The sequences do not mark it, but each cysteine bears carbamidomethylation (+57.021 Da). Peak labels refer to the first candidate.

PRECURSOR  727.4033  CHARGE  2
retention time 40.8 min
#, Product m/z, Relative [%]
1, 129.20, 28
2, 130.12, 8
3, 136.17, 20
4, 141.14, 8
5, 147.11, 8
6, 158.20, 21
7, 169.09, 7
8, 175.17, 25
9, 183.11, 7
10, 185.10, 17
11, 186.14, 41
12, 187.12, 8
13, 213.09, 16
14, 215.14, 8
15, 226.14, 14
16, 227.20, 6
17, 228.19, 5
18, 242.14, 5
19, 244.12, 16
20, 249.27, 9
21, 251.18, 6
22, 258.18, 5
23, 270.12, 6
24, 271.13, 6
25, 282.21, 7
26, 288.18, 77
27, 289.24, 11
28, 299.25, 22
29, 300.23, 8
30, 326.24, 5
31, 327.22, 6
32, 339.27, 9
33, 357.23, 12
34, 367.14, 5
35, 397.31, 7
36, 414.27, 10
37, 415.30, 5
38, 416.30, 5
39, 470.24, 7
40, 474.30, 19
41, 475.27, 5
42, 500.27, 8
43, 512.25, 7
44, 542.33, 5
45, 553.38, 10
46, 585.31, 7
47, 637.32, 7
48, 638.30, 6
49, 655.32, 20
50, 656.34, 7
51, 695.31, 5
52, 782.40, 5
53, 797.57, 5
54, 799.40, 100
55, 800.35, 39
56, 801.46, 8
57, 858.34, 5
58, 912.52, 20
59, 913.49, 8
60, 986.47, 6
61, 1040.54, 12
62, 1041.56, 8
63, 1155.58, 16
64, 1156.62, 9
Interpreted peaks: 175.17: y1 | 288.18: y2 | 474.30: y4 | 799.40: y7 | 912.52: y8 | 1040.54: y9 | 1155.58: y10 | 186.14: b2 | 299.25: b3 | 414.27: b4 | 542.33: b5 | 655.32: b6 | 270.12: y2-H2O | 782.40: y7-NH3 | 169.09: b2-NH3 | 282.21: b3-NH3 | 397.31: b4-NH3 | 637.32: b6-H2O | 158.20: a2 or y1-NH3 | 475.27: y4 13C | 656.34: b6 13C | 800.35: y7 13C | 913.49: y8 13C | 1041.56: y9 13C | 1156.62: y10 13C
Call: NALDKIPLDADLR
Confidence: near certain, 99%
Formula: C63H108N18O21
Theoretical neutral mass: 1452.7936 Da
Precursor error: -1.1 ppm
Intensity explained: 60%
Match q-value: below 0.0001
Protein match: Dual-action ribosomal maturation protein DarP (darP, P0A8X1)
Position in protein: 52-64
Taxon: Escherichia coli

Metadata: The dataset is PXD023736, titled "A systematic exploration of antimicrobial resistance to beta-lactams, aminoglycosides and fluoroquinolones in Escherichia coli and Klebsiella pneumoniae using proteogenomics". The sample is from Escherichia coli. Clinical Escherichia coli and Klebsiella pneumoniae isolates were profiled by whole genome sequencing, broth microdilution susceptibility testing and shotgun proteomics to see which antimicrobial resistance proteins can be detected by LC-MS/MS and explain resistance to beta-lactams, aminoglycosides and fluoroquinolones. Protein abundances, including porins, were compared between resistant and susceptible isolates. Experimental condition: material: cell pellet; medium: Mueller-Hinton II broth; time: overnight culture. Peptides were generated by digestion with trypsin. Spectra from Orbitrap Fusion Lumos, fragmentation method HCD. Fragment masses are of low resolution, good to about 0.5 m/z.